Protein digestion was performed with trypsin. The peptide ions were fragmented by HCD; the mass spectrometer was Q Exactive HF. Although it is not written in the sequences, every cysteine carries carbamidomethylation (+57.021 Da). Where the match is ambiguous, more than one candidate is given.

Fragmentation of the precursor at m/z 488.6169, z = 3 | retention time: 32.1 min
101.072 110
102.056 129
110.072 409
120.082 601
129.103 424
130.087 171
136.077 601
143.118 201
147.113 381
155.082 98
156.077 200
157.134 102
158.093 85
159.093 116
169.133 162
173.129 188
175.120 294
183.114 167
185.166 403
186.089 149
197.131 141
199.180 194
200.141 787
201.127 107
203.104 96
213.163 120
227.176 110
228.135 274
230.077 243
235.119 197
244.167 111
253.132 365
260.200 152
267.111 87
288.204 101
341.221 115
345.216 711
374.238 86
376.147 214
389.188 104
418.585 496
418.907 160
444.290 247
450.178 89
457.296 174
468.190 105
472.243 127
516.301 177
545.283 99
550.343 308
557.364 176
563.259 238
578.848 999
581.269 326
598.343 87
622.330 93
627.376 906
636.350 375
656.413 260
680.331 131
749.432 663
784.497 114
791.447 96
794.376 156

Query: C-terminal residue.
Lysine, K.

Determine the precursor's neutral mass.
Computed: 1462.829 Da. Method: (m/z − 1.00728) × 3.

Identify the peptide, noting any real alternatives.
EHGGSIVNIIVPTK
How sure: near certain

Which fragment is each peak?
- 147.113: y(1)
- 345.216: y(3)
- 444.290: y(4)
- 557.364: y(5)
- 784.497: y(7)
- 267.111: b(2)
- 468.190: b(5)
- 581.269: b(6)
- 680.331: b(7)
- 794.376: b(8)
- 129.103: y(1)-18
- 130.087: y(1)-17
- 450.178: b(5)-18
- 563.259: b(6)-18
- 102.056: a(1)
- 341.221: internal-NII
- 110.072: immonium H

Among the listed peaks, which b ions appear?
b2, b5, b6, b7 and b8.